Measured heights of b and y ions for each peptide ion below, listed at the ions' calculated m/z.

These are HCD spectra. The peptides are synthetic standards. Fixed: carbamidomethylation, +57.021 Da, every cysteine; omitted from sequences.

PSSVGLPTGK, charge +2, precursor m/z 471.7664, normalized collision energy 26
147.113 | 5 y1
185.092 | 57 b2
204.134 | 13 y2
272.124 | 19 b3
305.182 | 5 y3
336.208 | 1 y7 2+
371.193 | 10 b4
379.724 | 1 y8 2+
402.235 | 86 y4
423.240 | 1 y9 2+
428.214 | 5 b5
515.319 | 11 y5
541.298 | 14 b6
572.340 | 83 y6
638.351 | 1 b7
671.409 | 26 y7
739.398 | 2 b8
758.441 | 99 y8
796.420 | 2 b9
845.473 | 100 y9

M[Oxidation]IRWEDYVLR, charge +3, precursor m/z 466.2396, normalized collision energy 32
175.119 | 76 y1
194.139 | 3 y3 2+
209.118 | 1 b3 2+
261.127 | 2 b2
275.671 | 5 y4 2+
288.203 | 100 y2
302.157 | 2 b4 2+
366.679 | 4 b5 2+
387.271 | 95 y3
417.228 | 9 b3
424.192 | 5 b6 2+
550.335 | 82 y4
568.796 | 59 y8 2+
603.307 | 13 b4
625.338 | 34 y9 2+
665.362 | 56 y5
732.350 | 8 b5
794.404 | 9 y6
847.377 | 36 b6
980.484 | 9 y7
1010.440 | 7 b7

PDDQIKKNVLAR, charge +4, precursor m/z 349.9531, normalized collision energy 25
123.582 | 1 y2 2+
175.119 | 14 y1
180.124 | 4 y3 2+
213.087 | 5 b2
229.658 | 1 y4 2+
246.156 | 100 y2
313.835 | 3 b8 3+
314.547 | 1 y8 3+
328.114 | 12 b3
346.857 | 7 b9 3+
350.727 | 4 y6 2+
357.233 | 2 y9 3+
359.240 | 81 y3
384.552 | 3 b10 3+
395.575 | 6 y10 3+
413.227 | 7 b7 2+
414.774 | 12 y7 2+
433.917 | 35 y11 3+
456.173 | 16 b4
458.309 | 13 y4
470.248 | 16 b8 2+
471.316 | 8 y8 2+
519.783 | 14 b9 2+
535.346 | 3 y9 2+
569.257 | 4 b5
572.352 | 7 y5
576.325 | 1 b10 2+
592.859 | 1 y10 2+
697.352 | 1 b6
700.446 | 3 y6
939.489 | 1 b8

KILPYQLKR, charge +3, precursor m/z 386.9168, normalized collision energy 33
175.119 | 67 y1
208.653 | 2 y3 2+
242.186 | 6 b2
303.214 | 26 y2
354.214 | 10 y5 2+
355.270 | 17 b3
402.740 | 100 y6 2+
416.298 | 55 y3
452.323 | 11 b4
459.282 | 15 y7 2+
544.357 | 64 y4
615.386 | 5 b5
707.420 | 59 y5
743.445 | 1 b6
804.473 | 64 y6
917.557 | 2 y7

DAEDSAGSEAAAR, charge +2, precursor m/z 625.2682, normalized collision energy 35
175.119 | 18 y1
187.071 | 45 b2
246.156 | 8 y2
316.114 | 23 b3
317.193 | 8 y3
388.230 | 14 y4
431.141 | 13 b4
517.273 | 11 y5
518.173 | 6 b5
589.210 | 4 b6
604.305 | 24 y6
661.326 | 100 y7
732.363 | 47 y8
819.396 | 51 y9
934.422 | 63 y10
1063.465 | 19 y11

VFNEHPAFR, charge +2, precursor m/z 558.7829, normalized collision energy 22
175.119 | 10 y1
247.144 | 30 b2
314.172 | 5 y5 2+
322.187 | 5 y2
361.187 | 14 b3
378.693 | 3 y6 2+
393.224 | 4 y3
435.714 | 91 y7 2+
490.277 | 100 y4
509.249 | 83 y8 2+
724.341 | 2 b6
756.379 | 19 y6
795.378 | 3 b7
870.422 | 58 y7
942.447 | 5 b8
1017.490 | 4 y8

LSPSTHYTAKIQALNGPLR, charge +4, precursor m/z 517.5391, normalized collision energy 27
175.119 | 4 y1
193.132 | 1 y3 2+
201.123 | 21 b2
221.642 | 1 y4 2+
278.664 | 1 y5 2+
288.203 | 1 y2
385.256 | 2 y3
400.552 | 1 b11 3+
434.754 | 1 y8 2+
442.277 | 6 y4
482.281 | 1 y13 3+
491.296 | 1 y9 2+
527.967 | 3 y14 3+
543.783 | 1 b10 2+
555.343 | 1 y10 2+
556.320 | 11 y5
561.649 | 4 y15 3+
590.660 | 6 y16 3+
590.862 | 1 y11 2+
593.984 | 1 b17 3+
600.325 | 3 b11 2+
623.011 | 100 y17 3+
631.679 | 1 b18 3+
641.385 | 4 y12 2+
652.022 | 30 y18 3+
669.404 | 3 y6
722.917 | 4 y13 2+
740.441 | 4 y7
791.447 | 2 y14 2+
841.970 | 1 y15 2+
868.500 | 3 y8
885.487 | 1 y16 2+
981.584 | 1 y9

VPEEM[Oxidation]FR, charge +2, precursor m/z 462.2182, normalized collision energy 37
175.119 | 23 y1
197.128 | 7 b2
322.187 | 13 y2
326.171 | 1 b3
412.684 | 71 y6 2+
469.223 | 11 y3
598.265 | 59 y4
727.308 | 100 y5
824.361 | 17 y6

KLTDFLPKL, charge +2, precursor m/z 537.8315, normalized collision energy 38
132.102 | 4 y1
242.186 | 13 b2
260.197 | 33 y2
343.234 | 6 b3
357.250 | 100 y3
458.261 | 12 b4
470.334 | 7 y4
605.329 | 17 b5
617.402 | 5 y5
718.413 | 26 b6
732.429 | 2 y6
815.466 | 4 b7
833.477 | 17 y7
946.561 | 6 y8

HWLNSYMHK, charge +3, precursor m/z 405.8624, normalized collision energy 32
147.113 | 23 y1
208.110 | 3 y3 2+
276.140 | 3 b4 2+
284.172 | 61 y2
289.641 | 5 y4 2+
324.146 | 100 b2
333.157 | 10 y5 2+
415.212 | 52 y3
437.230 | 39 b3
551.273 | 26 b4
578.276 | 22 y4
638.305 | 10 b5
665.308 | 21 y5
779.350 | 6 y6
801.368 | 2 b6

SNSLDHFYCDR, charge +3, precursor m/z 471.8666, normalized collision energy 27
175.119 | 11 y1
202.082 | 34 b2
225.592 | 1 y3 2+
289.114 | 4 b3
290.146 | 3 y2
307.124 | 1 y4 2+
327.646 | 1 b6 2+
380.658 | 3 y5 2+
449.187 | 30 y6 2+
450.177 | 19 y3
482.712 | 1 b8 2+
506.701 | 55 y7 2+
517.225 | 1 b5
563.243 | 20 y8 2+
606.759 | 100 y9 2+
613.240 | 19 y4
654.284 | 1 b6
663.780 | 14 y10 2+
760.308 | 16 y5
801.353 | 1 b7
897.367 | 2 y6
964.416 | 1 b8
1012.394 | 3 y7
1125.478 | 1 y8

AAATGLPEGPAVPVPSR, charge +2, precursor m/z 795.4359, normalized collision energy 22
143.081 | 1 b2
175.119 | 1 y1
214.119 | 2 b3
262.151 | 1 y2
315.166 | 7 b4
359.204 | 31 y3
372.188 | 12 b5
440.256 | 9 y9 2+
458.272 | 5 y4
485.272 | 87 b6
553.304 | 37 y11 2+
555.325 | 58 y5
582.325 | 2 b7
609.846 | 6 y12 2+
638.356 | 3 y13 2+
654.393 | 3 y6
688.880 | 8 y14 2+
711.367 | 3 b8
724.399 | 6 y15 2+
725.430 | 1 y7
759.917 | 1 y16 2+
768.389 | 4 b9
822.483 | 8 y8
865.441 | 1 b10
879.505 | 8 y9
936.479 | 1 b11
1008.547 | 2 y10
1035.547 | 16 b12
1105.600 | 100 y11
1132.600 | 1 b13
1218.684 | 2 y12
1231.668 | 7 b14
1275.706 | 4 y13
1328.721 | 1 b15
1376.753 | 1 y14
1415.753 | 1 b16

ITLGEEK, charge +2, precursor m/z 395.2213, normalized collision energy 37
147.113 | 41 y1
215.139 | 47 b2
276.155 | 77 y2
288.155 | 1 y5 2+
405.198 | 10 y3
462.219 | 100 y4
575.304 | 48 y5
643.330 | 1 b6
676.351 | 38 y6

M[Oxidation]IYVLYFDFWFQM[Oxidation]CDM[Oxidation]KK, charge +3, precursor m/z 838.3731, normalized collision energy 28
147.113 | 13 y1
261.127 | 79 b2
424.190 | 90 b3
523.258 | 27 b4
560.235 | 11 y8 2+
726.809 | 13 y10 2+
857.857 | 45 y12 2+
939.388 | 57 y13 2+
972.395 | 12 y7
995.930 | 80 y14 2+
1045.465 | 54 y15 2+
1119.463 | 24 y8
1126.996 | 100 y16 2+
1305.542 | 12 y9